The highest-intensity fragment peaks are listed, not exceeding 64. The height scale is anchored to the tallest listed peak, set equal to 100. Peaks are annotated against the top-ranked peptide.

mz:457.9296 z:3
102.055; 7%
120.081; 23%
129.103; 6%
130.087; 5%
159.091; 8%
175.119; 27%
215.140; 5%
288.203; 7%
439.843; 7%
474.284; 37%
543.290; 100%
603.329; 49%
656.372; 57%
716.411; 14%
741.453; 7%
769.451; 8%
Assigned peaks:
175.12 → y1
288.20 → y2
474.28 → y3
603.33 → y4
716.41 → y5
543.29 → b5
656.37 → b6
769.45 → b7
102.06 → imm E
159.09 → imm W
Peptide call: RLASDLLEWIR [near certain]
Theoretical neutral mass: 1370.7670 Da | Error: -0.0 ppm | Intensity explained: 86% | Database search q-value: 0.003 | Taxon: Mus musculus | Neutral mass: 1370.767 Da | Termini: one end was not made by the enzyme | Residues the ladder does not order: R1-D5

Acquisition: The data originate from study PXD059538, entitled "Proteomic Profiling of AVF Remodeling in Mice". Sample origin: Mus musculus. Conditions of this sample: material: inferior vena cava tissue; time: postoperative day 7. The proteins underwent trypsin digestion. The mass spectrometer used for acquisition was Q Exactive HF.